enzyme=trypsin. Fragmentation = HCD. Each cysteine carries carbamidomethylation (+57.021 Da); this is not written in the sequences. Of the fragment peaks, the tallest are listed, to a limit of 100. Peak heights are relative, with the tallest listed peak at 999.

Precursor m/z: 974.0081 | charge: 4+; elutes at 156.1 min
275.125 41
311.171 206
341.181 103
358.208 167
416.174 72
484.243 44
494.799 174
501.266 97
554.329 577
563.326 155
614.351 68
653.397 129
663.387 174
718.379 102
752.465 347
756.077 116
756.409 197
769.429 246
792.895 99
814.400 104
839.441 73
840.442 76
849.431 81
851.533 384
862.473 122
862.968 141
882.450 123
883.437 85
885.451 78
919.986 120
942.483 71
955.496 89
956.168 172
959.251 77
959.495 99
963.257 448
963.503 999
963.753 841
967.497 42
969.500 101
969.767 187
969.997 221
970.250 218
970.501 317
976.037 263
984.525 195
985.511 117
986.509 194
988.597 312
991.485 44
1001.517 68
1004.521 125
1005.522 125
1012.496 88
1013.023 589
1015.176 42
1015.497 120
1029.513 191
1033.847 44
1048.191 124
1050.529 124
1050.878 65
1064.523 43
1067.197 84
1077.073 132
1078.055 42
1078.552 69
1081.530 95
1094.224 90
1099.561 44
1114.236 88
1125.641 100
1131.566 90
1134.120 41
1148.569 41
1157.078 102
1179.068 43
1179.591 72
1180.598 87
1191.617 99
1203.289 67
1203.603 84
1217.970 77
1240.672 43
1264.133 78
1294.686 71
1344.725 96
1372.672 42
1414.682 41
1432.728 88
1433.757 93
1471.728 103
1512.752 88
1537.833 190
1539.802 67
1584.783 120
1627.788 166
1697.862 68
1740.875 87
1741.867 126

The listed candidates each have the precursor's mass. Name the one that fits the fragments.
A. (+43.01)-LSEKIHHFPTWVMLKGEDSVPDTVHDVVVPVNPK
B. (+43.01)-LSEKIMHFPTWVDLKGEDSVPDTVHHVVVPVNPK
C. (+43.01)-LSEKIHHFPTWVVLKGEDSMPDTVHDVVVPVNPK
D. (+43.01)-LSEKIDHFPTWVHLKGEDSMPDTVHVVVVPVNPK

B; (+43.01)-LSEKIMHFPTWVDLKGEDSVPDTVHHVVVPVNPK.

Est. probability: 99%
Marked peaks: internal HH at 275.125 | internal PVN at 311.171 | y3-NH3 at 341.181 | y3 at 358.208 | internal MHF at 416.174 | b4-NH3 at 484.243 | y9 2+ at 494.799 | b4 at 501.266 | y5 at 554.329 | y10 2+ at 563.326 | b5 at 614.351 | y6 at 653.397 | y12 2+ at 663.387 | y20 3+ at 718.379 | y7 at 752.465 | y21 3+ at 756.077 | y21 3+ iso1 at 756.409 | y14 2+ at 769.429 | b13 2+ at 814.400 | y8 at 851.533 | y16 2+ at 862.473 | y16 2+ iso1 at 862.968 | b7 at 882.450 | y17 2+ at 919.986 | y26 3+ at 955.496 | b16 2+ at 963.503 | p-H2O 4+ at 969.500 | p-NH3 4+ at 969.767 | y18 2+ at 984.525 | y9 at 988.597 | a8 at 1001.517 | y27 3+ at 1004.521 | b8-NH3 at 1012.496 | y19 2+ at 1013.023 | b8 at 1029.513 | y20 2+ at 1077.073 | y10 at 1125.641 | y30 3+ at 1131.566 | y23 2+ at 1240.672 | y26 2+ at 1432.728 | b12 at 1512.752 | y14 at 1537.833 | b13 at 1627.788 | b14 at 1740.875 | b14 iso1 at 1741.867